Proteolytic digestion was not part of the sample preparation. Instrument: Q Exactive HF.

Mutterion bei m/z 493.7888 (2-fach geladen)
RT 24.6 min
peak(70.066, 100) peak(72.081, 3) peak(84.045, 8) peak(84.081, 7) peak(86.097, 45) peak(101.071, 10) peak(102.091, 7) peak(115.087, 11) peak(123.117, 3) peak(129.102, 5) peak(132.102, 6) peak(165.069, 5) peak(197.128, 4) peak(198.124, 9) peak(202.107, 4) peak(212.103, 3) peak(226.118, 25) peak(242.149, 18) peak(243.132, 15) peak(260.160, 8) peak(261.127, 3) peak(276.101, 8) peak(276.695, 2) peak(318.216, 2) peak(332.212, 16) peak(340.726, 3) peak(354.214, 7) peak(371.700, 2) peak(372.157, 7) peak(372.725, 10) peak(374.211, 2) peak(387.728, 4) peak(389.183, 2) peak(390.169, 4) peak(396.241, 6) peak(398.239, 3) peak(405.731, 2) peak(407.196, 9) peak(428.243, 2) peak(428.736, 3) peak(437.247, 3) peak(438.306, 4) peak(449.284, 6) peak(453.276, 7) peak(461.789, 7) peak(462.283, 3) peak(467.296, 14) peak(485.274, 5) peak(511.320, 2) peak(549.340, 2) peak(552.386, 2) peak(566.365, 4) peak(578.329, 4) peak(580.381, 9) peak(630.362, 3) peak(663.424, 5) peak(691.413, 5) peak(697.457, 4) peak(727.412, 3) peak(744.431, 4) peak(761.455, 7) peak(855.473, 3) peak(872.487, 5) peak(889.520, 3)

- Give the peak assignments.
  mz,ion
132.102,y1
260.160,y2
407.196,y3
761.455,y6
889.520,y7
226.118,b2
354.214,b3
467.296,b4
580.381,b5
727.412,b6
855.473,b7
428.243,b7++
242.149,y2-H2O
243.132,y2-NH3
389.183,y3-H2O
390.169,y3-NH3
697.457,y6-CH4SO
744.431,y6-NH3
372.725,y6-NH3++
872.487,y7-NH3
449.284,b4-H2O
663.424,b6-CH4SO
198.124,a2
552.386,a5
461.789,p-CH4SO++
485.274,p-NH3++
261.127,int. IM(ox)
276.101,int. M(ox)Q
374.211,int. LIM(ox)
70.066,imm P
84.045,imm Q-NH3
84.081,imm K-NH3
86.097,imm L/I
101.071,imm Q
462.283,p-CH4SO++ M+1

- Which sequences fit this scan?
  PQKLIM(ox)QL [very high]

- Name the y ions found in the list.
  y1, y2, y3, y6 and y7.

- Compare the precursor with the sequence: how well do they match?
  Calculation gives m/z 493.7888, hence an error of 0.0 ppm.

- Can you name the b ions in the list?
  b2, b3, b4, b5, b6 and b7.

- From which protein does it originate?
  Mediator of RNA polymerase II transcription subunit 25 (MED25, Q71SY5), residues 445 to 452; number of other genes with the same peptide: 1.